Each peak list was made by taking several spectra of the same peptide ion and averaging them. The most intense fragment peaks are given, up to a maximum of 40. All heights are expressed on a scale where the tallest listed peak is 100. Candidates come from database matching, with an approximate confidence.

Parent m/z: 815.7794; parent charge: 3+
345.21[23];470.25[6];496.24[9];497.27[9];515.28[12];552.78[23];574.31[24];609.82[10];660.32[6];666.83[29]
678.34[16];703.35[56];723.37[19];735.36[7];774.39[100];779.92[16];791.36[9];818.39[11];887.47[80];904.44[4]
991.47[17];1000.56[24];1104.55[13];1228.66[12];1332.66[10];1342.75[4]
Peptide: TVVSQYGQQILDLLLAETQPTK - 0.99
PTMs: none; Cleavages seen: 13 of 21; Residues whose order the peaks leave open: T1-Q5, T18-Q19, P20-K22
Peak assignments: 345.21 is y3 | 574.31 is y5 | 703.35 is y6 | 774.39 is y7 | 887.47 is y8 | 1000.56 is y9 | 1228.66 is y11 | 515.28 is b5 | 678.34 is b6 | 735.36 is b7 | 991.47 is b9 | 1104.55 is b10 | 1332.66 is b12 | 497.27 is b5-H2O | 660.32 is b6-H2O | 470.25 is internal QILD

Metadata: Taxonomy: Zea mays. Fragment ions were generated by CID.